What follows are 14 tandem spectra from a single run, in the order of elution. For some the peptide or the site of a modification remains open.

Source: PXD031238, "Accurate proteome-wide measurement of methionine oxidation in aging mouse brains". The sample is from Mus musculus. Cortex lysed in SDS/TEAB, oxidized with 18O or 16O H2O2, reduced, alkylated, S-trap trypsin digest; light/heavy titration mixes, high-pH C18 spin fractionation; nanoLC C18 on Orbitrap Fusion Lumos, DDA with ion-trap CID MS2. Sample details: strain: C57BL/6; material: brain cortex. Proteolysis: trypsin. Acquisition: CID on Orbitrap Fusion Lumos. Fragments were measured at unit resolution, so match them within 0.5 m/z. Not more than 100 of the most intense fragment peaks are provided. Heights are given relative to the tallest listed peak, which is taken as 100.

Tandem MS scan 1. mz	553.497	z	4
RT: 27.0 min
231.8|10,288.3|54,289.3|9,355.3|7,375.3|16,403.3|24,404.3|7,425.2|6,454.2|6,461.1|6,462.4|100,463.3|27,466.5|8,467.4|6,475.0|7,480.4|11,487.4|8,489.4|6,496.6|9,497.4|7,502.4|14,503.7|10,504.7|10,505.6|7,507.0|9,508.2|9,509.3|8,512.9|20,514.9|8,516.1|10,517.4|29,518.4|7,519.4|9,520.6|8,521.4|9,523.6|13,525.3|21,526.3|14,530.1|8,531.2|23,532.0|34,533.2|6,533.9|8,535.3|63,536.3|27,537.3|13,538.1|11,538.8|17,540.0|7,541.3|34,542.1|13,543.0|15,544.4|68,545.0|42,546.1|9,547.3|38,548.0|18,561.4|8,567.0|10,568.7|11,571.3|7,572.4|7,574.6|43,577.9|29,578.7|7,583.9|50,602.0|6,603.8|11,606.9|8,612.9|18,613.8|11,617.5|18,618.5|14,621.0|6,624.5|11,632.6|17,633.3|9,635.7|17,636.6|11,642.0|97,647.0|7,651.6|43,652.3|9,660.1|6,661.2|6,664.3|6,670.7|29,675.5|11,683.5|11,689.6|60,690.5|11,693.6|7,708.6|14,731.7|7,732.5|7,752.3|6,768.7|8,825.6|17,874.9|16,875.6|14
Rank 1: HYSSSRSGGGGGGGGCGGGGGVSSLR selected as M+1
ID confidence: long shot, 25%
Alternatives: HYSSSR[+0.9840]SGGGGGGGGCGGGGGVSSLR (long shot, 10%)
Either deamidation, or the instrument picked a heavier isotope.
Labelled peaks for the leading candidate: y4 462.4, b24^3 642.0, y2 288.3, b22^3 583.9, b13^2 574.6, b20^3 or y13^2 532.0, b11^2 517.4, y4 isotope 463.3, b7^2 403.3, y3 375.3, b22^2 874.9, y7 675.5, y5 561.4, y8 732.5

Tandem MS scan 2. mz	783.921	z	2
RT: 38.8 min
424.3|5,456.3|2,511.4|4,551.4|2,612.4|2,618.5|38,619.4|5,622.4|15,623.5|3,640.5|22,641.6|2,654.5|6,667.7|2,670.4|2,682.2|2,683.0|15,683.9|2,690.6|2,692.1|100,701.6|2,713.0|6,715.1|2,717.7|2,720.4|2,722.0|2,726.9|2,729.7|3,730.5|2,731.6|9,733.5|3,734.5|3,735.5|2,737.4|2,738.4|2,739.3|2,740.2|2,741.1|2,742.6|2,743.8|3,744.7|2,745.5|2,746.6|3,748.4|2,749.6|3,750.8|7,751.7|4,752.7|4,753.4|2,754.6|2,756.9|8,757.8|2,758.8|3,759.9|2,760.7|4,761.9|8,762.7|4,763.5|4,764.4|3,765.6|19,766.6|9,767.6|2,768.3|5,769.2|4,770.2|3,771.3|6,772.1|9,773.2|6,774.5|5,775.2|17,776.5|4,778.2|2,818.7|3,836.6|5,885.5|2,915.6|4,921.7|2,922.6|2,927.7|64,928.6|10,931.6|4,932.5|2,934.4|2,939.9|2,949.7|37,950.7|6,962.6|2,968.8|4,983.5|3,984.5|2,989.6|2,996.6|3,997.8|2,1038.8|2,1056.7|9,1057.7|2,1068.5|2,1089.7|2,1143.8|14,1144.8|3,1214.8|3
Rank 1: ALPAASEPVIPSSAEK
ID confidence: near certain, 99%
Alternatives: -
Labelled peaks: y14^2 692.1, y9 927.7, y6 618.5, b10 949.7, b7 640.5, p-H2O^2 775.2, b7-H2O 622.4, y14-H2O^2 683.0, y11 1143.8, y9 isotope 928.6, y10 1056.7, y7 731.6, b10 isotope 950.7, b9 836.6, y6 isotope 619.4, b5 424.3, b10-H2O 931.6, b6 511.4, b7-H2O isotope 623.5, y11 isotope 1144.8, b9-H2O 818.7, y12 1214.8, y10 isotope 1057.7, b7 isotope 641.6, a10 921.7, b10-H2O isotope 932.5

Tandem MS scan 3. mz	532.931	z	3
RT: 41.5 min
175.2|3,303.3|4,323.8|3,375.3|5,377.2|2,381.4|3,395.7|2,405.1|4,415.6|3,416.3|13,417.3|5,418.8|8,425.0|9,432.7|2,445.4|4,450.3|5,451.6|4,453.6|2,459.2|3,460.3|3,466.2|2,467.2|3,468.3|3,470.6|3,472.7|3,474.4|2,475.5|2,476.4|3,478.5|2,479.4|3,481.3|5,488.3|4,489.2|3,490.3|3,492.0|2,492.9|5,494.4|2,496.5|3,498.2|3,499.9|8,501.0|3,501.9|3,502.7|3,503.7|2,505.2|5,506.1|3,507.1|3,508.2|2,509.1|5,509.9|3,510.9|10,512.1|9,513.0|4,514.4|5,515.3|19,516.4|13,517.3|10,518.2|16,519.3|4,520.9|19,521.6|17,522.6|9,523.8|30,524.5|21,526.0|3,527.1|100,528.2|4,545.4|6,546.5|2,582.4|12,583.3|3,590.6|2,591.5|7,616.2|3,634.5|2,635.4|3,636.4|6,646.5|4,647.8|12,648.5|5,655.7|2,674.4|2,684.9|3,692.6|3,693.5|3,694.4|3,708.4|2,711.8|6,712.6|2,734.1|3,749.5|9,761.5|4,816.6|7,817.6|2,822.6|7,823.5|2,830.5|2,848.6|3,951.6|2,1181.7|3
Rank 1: SGAIM(ox)SALSDTEIQR selected as M+2
ID confidence: near certain, 99%
Alternatives: -
Labelled peaks: y3 416.3, y7^2 425.0, y3 isotope 417.3, y5 646.5, y2 303.3, y6 761.5, y1 175.2, b5 476.4

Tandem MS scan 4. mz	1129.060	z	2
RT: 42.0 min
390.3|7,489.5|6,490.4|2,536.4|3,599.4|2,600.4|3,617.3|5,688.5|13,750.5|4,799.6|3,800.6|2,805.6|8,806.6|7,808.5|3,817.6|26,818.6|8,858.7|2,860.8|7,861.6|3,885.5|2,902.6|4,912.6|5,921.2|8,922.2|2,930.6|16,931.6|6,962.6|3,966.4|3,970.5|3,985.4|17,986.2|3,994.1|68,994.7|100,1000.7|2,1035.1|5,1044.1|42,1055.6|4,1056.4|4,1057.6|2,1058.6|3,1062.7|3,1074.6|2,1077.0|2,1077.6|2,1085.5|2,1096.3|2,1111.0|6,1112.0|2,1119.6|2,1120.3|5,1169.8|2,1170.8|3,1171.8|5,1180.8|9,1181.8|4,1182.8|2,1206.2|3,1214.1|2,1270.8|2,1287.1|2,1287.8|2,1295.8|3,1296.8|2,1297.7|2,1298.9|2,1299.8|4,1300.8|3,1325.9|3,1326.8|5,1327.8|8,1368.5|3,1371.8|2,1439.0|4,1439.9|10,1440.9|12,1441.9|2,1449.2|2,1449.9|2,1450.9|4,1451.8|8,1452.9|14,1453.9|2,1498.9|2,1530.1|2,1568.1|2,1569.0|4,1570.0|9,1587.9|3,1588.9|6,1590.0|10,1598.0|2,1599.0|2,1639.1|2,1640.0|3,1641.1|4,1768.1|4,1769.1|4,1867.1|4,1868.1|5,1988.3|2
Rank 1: FDQLLAEEKNISSKYADER selected as M+1
ID confidence: long shot, 30%
Alternatives: -
Labelled peaks: b7 817.6, b6 688.5, y12 1439.9, b7 isotope 818.6, b10-NH3 1171.8, b5 617.3, y13 1569.0, b7-H2O 799.6, b5-NH3 600.4, y14 1640.0, b10-H2O 1170.8, b12-NH3 1371.8, b9 1074.6

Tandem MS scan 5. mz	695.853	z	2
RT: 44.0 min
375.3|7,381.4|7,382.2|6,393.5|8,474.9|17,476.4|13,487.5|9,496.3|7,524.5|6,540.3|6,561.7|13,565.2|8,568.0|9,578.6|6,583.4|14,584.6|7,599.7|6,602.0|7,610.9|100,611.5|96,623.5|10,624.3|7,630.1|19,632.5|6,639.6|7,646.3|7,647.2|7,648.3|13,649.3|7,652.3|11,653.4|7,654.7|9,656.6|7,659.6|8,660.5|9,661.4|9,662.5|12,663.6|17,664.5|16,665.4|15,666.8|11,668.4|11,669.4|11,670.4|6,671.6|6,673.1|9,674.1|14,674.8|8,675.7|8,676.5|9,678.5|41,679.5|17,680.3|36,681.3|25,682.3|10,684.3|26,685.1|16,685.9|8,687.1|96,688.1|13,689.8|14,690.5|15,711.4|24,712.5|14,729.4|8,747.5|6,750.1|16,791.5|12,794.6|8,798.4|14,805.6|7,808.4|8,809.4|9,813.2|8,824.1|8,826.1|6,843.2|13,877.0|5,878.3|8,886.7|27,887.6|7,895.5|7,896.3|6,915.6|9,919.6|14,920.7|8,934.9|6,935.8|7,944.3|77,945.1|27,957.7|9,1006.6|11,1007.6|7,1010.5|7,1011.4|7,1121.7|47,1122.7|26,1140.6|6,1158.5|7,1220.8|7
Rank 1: AVVN(deam)SQEWTLSR
ID confidence: very likely, 95%
Alternatives: -
Labelled peaks: y10^2 610.9, p-H2O^2 687.1, y9 1121.7, y9 isotope 1122.7, b7-H2O 711.4, b7-H2O isotope 712.5, y7 919.6, y4 476.4, y5 662.5, y6 791.5, y8 1006.6, y11^2 660.5, y7 isotope 920.7, b7 729.4, y8 isotope 1007.6, y3 375.3

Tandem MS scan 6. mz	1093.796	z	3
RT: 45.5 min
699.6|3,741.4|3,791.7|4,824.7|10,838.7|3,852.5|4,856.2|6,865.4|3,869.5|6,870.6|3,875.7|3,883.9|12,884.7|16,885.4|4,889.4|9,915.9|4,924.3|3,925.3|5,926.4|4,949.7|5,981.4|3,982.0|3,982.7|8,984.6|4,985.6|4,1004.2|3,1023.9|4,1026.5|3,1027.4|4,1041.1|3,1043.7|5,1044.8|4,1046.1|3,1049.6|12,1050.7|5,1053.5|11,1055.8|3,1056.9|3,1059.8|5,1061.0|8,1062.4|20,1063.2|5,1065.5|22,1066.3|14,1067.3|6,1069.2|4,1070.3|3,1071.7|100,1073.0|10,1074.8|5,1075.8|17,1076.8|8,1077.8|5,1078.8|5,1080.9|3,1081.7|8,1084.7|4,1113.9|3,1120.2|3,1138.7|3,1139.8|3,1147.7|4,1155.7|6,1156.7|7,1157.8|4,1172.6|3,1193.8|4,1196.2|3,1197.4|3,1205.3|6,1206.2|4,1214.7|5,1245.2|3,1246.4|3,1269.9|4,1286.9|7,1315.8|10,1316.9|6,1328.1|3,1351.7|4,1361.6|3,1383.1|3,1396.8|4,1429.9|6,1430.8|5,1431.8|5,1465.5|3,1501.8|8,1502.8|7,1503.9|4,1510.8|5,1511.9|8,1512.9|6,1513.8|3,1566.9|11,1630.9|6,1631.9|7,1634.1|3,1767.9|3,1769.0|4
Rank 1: MTVAHM(ox)WFDNQIHEADTTEDQSGTSFDK with a sodium ion in place of a proton (+21.982 Da) (unlocalised)
ID confidence: long shot, 25%
Alternatives: M(ox)TVAHMWFDNQIHEADTTEDQSGTSFDK + a sodium ion in place of a proton (+21.982 Da) (site open) (long shot, 15%)
Same sequence; the site is what is uncertain.
Labelled peaks for the leading candidate: y19^2 1062.4, b18-NH3^2 1075.8, y16^2 884.7, y12 1315.8, y12 isotope 1316.9, y8 869.5, y9 984.6, y7 741.4, y8 isotope 870.6

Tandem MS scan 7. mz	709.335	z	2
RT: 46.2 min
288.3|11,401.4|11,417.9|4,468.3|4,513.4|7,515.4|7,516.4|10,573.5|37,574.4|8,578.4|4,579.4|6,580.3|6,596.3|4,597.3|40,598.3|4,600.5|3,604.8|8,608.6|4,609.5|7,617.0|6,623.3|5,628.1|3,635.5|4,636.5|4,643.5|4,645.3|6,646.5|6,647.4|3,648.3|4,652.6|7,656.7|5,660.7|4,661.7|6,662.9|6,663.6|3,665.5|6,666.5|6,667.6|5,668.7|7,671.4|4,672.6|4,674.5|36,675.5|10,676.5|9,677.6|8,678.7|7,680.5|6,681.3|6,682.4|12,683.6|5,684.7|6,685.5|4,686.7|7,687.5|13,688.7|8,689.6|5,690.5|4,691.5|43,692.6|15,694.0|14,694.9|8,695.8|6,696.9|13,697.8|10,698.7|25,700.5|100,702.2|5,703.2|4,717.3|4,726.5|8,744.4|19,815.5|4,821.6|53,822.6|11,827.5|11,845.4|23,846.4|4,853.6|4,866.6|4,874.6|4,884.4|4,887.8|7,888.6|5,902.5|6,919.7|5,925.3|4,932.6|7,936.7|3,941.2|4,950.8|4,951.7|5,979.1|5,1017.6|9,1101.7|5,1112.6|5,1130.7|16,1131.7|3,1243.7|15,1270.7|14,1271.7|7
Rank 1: KTSC[+47.9847]EFTGDILR
ID confidence: toss-up, 40%
Alternatives: -
Labelled peaks: p-H2O^2 700.5, y7 821.6, b5 597.3, y5 573.5, y6 674.5, b7 845.4, b6 744.4, b10 1130.7, b11 1243.7, y2 288.3, y3 401.4, y7 isotope 822.6, b7-H2O 827.5, y4 516.4, y6 isotope 675.5, b9 1017.6, y5 isotope 574.4, y8-H2O 932.6, b5-H2O 579.4, b8 902.5, b10-H2O 1112.6, y9 1101.7, b7 isotope 846.4, b4 468.3, b5 isotope 598.3, b8-H2O 884.4, b10 isotope 1131.7

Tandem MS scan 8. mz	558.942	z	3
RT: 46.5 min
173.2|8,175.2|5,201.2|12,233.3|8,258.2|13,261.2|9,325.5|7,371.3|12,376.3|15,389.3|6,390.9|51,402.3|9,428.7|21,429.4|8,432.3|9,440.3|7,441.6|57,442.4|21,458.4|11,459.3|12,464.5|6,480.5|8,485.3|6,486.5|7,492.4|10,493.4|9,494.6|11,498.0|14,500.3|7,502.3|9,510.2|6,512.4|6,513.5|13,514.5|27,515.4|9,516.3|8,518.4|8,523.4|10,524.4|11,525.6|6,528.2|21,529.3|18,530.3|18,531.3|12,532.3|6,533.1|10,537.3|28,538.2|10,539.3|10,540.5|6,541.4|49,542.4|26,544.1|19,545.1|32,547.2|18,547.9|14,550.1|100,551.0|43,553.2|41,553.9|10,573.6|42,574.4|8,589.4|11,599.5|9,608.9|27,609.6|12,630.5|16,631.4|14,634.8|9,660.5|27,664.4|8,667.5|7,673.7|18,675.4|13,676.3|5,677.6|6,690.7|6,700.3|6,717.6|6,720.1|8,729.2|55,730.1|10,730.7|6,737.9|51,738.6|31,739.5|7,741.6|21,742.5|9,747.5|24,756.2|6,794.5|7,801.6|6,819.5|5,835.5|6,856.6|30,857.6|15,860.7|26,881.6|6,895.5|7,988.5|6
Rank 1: SIEEAC[+47.9847]LTLQHLNR
ID confidence: toss-up, 40%
Alternatives: -
Labelled peaks: y7^2 441.6, y12^2 737.9, y6^2 390.9, y9^2 573.6, p-H2O^3 553.2, y10^2 608.9, y11^2 673.7, y8^2 498.0, b2 201.2, b4 459.3, y3 402.3, a2 173.2, y5 667.5, b8 895.5, y7 881.6, y1 175.2

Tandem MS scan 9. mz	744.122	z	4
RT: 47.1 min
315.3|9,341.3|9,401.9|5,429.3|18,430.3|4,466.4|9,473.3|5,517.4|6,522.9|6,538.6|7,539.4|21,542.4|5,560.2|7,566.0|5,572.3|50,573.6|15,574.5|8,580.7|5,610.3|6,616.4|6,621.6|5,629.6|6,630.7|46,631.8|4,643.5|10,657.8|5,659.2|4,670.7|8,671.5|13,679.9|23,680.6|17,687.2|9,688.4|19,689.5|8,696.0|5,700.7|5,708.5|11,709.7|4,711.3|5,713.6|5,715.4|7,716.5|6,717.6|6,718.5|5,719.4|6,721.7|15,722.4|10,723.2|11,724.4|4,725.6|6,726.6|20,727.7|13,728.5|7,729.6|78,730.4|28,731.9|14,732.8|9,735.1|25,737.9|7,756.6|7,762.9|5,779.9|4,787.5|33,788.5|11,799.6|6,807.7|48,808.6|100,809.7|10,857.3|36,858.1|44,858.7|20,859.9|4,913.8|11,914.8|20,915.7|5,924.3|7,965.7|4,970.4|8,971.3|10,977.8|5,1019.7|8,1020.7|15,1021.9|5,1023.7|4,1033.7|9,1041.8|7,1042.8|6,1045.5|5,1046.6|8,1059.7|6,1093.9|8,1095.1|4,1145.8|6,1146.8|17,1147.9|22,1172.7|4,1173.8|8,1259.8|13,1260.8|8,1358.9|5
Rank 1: VMEEIASQEKNIMALENAITQQEGPAK selected as M+1
ID confidence: long shot, 25%
Alternatives: -
Labelled peaks: b11^2 630.7, y16^2 857.3, y17^2 914.8, y14-H2O^2 726.6, y8 858.7, b10^2 573.6, b11 1259.8, y12^2 643.5, y3 315.3, b12^2 687.2, b11 isotope 1260.8, b10 1145.8, y6 629.6, b21^2 1172.7, y8 isotope 859.9

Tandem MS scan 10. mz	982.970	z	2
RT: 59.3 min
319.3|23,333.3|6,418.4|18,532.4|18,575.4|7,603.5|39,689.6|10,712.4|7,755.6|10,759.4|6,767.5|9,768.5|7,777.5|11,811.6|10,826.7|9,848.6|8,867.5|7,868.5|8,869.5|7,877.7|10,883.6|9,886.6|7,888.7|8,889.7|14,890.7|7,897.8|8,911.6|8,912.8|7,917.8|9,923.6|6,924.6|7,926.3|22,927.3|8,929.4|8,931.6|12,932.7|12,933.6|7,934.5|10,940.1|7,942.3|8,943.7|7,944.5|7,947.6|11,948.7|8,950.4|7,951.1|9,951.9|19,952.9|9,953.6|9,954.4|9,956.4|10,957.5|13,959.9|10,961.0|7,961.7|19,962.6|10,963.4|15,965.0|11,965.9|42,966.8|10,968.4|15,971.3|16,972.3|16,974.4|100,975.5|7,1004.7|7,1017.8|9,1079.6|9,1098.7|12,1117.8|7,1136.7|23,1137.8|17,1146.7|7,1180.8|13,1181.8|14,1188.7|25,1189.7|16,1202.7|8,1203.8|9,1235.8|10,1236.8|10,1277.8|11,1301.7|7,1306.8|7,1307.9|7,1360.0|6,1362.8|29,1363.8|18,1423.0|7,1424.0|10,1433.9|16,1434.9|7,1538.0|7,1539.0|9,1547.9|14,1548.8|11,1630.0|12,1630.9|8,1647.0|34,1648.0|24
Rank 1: NPTFM[+15.9949]GLALHC[+47.9847]IANVGSR
ID confidence: toss-up, 40%
Alternatives: -
Labelled peaks: p-H2O^2 974.4, y6 603.5, b15 1647.0, b12 1362.8, y11 1188.7, b15 isotope 1648.0, y3 319.3, y17^2 926.3, b9 961.7, y4 418.4, y5 532.4, b12 isotope 1363.8, y11 isotope 1189.7, b13 1433.9, b14 1547.9, b10 1098.7, b15-NH3 1630.0, b7 777.5, b14 isotope 1548.8, b9 isotope 962.6, y16^2 877.7, b8 848.6, b15-NH3 isotope 1630.9, b13 isotope 1434.9, b9-NH3 944.5, y10 1117.8, y9 1004.7, y8 867.5, y12 1301.7, b9-H2O 943.7, b7-H2O 759.4

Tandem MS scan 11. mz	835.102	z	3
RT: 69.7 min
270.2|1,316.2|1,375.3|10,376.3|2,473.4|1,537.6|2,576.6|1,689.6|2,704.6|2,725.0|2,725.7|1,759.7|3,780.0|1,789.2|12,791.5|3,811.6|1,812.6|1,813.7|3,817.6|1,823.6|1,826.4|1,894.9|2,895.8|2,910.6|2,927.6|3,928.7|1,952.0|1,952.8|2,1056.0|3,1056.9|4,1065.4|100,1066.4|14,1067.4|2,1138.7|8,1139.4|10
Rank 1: QAASGLVGQENAREAC[+47.9847]GVIVELIK
ID confidence: long shot, 35%
Alternatives: -
Labelled peaks: b21-H2O^2 1056.9, y7 813.7, y12^2 689.6, y16^2 910.6

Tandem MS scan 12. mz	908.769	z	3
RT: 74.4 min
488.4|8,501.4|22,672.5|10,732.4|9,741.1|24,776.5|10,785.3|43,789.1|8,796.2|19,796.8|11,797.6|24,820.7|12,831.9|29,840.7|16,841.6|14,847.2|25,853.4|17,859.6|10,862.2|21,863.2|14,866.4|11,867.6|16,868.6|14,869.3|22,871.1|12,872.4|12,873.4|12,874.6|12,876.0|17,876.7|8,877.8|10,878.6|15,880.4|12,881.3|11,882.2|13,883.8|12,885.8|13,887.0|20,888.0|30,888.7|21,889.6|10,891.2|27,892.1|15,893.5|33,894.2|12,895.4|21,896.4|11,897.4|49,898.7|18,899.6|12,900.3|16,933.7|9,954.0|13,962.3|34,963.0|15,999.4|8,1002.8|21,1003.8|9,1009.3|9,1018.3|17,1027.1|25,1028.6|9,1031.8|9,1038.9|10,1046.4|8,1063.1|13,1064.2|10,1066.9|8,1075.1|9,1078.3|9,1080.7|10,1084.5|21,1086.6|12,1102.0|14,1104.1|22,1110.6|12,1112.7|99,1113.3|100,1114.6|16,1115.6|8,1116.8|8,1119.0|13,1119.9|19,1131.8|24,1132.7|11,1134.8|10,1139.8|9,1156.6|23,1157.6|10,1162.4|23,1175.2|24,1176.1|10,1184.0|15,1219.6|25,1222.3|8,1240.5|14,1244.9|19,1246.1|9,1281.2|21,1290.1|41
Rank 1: no reliable match

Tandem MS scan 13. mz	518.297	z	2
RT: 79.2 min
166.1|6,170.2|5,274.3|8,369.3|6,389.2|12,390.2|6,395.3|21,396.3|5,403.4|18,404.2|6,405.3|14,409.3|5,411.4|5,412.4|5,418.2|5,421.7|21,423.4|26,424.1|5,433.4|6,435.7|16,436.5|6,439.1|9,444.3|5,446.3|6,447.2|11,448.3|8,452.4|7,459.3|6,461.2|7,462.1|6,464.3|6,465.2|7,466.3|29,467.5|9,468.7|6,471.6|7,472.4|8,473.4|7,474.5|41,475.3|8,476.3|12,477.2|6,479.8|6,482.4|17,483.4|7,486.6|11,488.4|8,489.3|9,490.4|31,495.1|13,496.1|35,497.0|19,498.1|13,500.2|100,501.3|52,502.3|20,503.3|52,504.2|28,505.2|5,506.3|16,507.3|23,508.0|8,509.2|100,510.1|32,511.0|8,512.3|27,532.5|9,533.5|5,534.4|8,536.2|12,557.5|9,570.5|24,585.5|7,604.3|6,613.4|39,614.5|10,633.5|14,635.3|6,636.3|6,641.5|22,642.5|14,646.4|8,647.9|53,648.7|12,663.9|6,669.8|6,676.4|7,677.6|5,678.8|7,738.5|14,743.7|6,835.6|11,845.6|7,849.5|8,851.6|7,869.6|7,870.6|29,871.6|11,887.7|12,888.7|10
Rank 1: LLPVFAQTF
ID confidence: very likely, 90%
Alternatives: -
Labelled peaks: p-H2O^2 509.2, y5 613.4, y4 466.3, b8 870.6, b4 423.4, b5 570.5, b6 641.5, y3 395.3, b4-H2O 405.3, b8 isotope 871.6, y5 isotope 614.5, y1 166.1, y3 isotope 396.3

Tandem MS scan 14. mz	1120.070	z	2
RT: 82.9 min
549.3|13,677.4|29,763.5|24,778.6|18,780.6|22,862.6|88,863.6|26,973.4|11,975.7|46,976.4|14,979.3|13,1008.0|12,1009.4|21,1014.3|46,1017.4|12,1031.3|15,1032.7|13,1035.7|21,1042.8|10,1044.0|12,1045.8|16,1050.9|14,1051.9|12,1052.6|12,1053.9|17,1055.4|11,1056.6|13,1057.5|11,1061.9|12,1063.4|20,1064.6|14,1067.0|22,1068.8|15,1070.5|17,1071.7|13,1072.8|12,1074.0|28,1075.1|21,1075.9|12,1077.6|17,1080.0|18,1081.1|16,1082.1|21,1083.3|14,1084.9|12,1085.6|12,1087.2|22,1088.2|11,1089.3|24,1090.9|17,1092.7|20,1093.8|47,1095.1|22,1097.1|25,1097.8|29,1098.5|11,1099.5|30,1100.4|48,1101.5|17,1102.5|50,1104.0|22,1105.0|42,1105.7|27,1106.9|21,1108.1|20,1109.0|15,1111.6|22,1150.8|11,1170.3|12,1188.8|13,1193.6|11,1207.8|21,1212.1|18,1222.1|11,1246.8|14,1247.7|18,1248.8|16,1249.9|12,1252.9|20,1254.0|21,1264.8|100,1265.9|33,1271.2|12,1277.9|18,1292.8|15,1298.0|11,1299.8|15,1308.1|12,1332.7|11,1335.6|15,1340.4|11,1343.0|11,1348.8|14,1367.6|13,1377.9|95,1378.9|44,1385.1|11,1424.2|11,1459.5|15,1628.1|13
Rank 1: LGITNLC[+47.9847]VIGGDGSLTGANLFR
ID confidence: toss-up, 40%
Alternatives: -
Labelled peaks: y13 1264.8, y14 1377.9, b8 862.6, b9 975.7, y14 isotope 1378.9, y13 isotope 1265.9, y6 677.4, b8 isotope 863.6, b7 763.5, y10 1035.7, y12 1207.8, y7 778.6, b14 1348.8, b10 1032.7, y4 549.3, y16 1628.1, y11 1150.8